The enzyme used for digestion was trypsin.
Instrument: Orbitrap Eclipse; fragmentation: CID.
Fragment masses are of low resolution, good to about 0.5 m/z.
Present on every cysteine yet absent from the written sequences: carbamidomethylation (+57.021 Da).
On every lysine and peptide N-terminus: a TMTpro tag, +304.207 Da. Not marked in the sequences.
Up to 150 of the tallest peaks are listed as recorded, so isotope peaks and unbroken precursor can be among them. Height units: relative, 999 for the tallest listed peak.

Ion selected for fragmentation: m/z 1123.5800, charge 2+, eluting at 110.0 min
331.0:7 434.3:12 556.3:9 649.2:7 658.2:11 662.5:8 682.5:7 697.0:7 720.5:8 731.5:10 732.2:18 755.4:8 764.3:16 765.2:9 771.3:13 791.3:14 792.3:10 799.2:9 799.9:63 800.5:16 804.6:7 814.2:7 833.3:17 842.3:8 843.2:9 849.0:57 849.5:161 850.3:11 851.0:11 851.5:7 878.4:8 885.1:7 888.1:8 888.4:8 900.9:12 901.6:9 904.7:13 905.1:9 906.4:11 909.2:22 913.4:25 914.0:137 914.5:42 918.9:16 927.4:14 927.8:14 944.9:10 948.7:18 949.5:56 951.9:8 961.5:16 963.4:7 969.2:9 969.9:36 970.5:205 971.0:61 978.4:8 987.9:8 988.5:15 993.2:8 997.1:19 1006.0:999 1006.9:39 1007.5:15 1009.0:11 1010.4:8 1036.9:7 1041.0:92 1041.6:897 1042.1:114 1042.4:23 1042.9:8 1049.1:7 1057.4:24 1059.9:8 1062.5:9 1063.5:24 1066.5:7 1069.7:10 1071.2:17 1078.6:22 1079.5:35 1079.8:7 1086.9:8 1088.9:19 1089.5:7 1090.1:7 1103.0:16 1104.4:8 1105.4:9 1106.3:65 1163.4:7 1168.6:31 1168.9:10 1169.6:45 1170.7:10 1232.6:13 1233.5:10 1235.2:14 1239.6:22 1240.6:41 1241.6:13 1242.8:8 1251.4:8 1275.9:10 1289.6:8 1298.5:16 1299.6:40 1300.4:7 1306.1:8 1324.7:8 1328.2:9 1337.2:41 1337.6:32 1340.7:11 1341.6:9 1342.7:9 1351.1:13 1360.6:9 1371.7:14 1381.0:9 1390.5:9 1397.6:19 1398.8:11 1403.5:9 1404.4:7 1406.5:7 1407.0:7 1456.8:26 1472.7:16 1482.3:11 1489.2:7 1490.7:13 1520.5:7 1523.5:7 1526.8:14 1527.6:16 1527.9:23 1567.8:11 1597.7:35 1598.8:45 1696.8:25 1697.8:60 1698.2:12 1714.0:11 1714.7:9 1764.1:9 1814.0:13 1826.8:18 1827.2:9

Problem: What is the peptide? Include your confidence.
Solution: ESASGIVGYATDAAVELAAF
Conf.: confident, 99%
Other possibilities: none found

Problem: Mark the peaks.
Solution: 1078.6 [y11] | 849.5 [b6] | 1168.6 [b9] | 1239.6 [b10] | 1597.7 [b14] | 1696.8 [b15]

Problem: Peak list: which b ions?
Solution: b6, b9, b10, b14 and b15.

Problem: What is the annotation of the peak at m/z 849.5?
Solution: The ion b6 accounts for m/z 849.5: the first 6 residues (ESASGI), charge 1+.

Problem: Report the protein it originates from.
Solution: Putative peptidase (KY5_5229c, A0A291QFF3), residues 104 to 123.